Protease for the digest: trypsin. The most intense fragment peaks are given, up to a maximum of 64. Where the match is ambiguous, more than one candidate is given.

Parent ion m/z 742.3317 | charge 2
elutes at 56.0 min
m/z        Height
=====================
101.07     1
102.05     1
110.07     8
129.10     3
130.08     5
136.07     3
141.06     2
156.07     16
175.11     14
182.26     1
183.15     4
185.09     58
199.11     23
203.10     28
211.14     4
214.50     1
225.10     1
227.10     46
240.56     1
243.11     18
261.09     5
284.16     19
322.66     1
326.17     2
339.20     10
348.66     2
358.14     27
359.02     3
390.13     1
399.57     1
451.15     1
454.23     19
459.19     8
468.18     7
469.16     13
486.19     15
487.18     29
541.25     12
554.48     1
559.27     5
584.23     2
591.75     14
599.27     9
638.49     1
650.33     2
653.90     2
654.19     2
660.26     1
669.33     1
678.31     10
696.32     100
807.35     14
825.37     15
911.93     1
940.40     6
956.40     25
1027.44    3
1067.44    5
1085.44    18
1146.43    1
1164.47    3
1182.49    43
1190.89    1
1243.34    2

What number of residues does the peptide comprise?
It contains 13 residues.

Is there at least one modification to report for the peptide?
No, none to report.

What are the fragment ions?
mz,ion
101.07,immonium Q
102.05,immonium E
110.07,immonium H
156.07,y(1)
175.11,a(2)
183.15,PL-CO internal
185.09,b(2)-H2O
199.11,PE-CO internal
203.10,b(2)
211.14,PL internal
225.10,y(2)-H2O
227.10,PE internal
243.11,y(2)
261.09,EM internal
284.16,b(3)-H2O
326.17,VPE internal
339.20,PLQ internal
348.66,y(6)^2
358.14,y(3)
390.13,EME internal
454.23,PLQD internal
468.18,y(4)-H2O
469.16,y(4)-NH3
486.19,y(4)
487.18,PEME internal
541.25,PLQDS internal
584.23,PEMEP internal
591.75,y(10)^2
599.27,y(5)
678.31,y(6)-H2O
696.32,y(6)
807.35,y(7)-H2O
825.37,y(7)
956.40,y(8)
1067.44,y(9)-H2O
1085.44,y(9)
1164.47,y(10)-H2O
1182.49,y(10)

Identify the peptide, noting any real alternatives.
TTVPEMEPLQDSH (confidence 0.99)

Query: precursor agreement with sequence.
A theoretical m/z of 742.3403 puts the error at -11.6 ppm.